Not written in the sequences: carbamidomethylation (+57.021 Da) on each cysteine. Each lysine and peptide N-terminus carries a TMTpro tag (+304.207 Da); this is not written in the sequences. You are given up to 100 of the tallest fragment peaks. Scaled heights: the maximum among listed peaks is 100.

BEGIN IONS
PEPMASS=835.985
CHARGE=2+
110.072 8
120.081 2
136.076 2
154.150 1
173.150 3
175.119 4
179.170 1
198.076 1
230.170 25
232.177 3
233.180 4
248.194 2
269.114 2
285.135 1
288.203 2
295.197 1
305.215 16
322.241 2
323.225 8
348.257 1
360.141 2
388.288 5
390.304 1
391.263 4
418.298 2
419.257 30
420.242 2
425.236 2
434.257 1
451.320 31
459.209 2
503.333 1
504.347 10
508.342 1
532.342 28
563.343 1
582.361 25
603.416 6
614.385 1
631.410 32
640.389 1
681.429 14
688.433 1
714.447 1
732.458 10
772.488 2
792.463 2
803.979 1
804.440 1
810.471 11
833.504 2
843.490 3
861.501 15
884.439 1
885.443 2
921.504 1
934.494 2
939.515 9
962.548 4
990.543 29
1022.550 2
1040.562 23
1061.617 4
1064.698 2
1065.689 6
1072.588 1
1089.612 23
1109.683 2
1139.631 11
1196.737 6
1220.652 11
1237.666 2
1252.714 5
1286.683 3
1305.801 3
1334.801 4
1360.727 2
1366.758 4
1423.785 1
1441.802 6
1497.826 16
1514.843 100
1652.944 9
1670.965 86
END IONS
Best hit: NLVTEEVMK
Confidence: firm
Runners-up: nothing close
Mods: only the fixed ones
Molecular formula: C61[13C]14H129N13[15N]4O22S
Monoisotopic mass: 1669.9570 Da
Bond coverage: 8 of 8
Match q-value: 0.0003
Protein match: Glucose-6-phosphate isomerase (GPI, A0A9F2WK37)
Protein positions: 31-39
Peaks accounted for: 305.22 [cleaved tag]; 360.14 [internal TEE]; 391.26 [a(1)]; 419.26 [b(1)]; 451.32 [y(1)]; 459.21 [internal VTEE]; 504.35 [a(2)]; 532.34 [b(2)]; 582.36 [y(2)]; 603.42 [a(3)]; 614.39 [b(3)-NH3]; 631.41 [b(3)]; 681.43 [y(3)]; 714.45 [b(4)-H2O]; 732.46 [b(4)]; 792.46 [y(4)-H2O]; 810.47 [y(4)]; 833.50 [a(5)]; 843.49 [b(5)-H2O]; 861.50 [b(5)]; 921.50 [y(5)-H2O]; 939.52 [y(5)]; 962.55 [a(6)]; 990.54 [b(6)]; 1022.55 [y(6)-H2O]; 1040.56 [y(6)]; 1061.62 [a(7)]; 1072.59 [b(7)-NH3]; 1089.61 [b(7)]; 1139.63 [y(7)]; 1220.65 [b(8)]; 1252.71 [y(8)]; 1670.97 [precursor]

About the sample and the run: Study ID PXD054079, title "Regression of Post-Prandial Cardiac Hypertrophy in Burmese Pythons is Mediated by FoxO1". Organism(s): Python bivittatus. The sample: material: heart ventricle tissue; mixed: pooled feeding timepoints (TMT multiplex). Digestion: trypsin. The instrument was Q Exactive HF-X. The software merged each recognised isotope cluster into one peak at charge 1.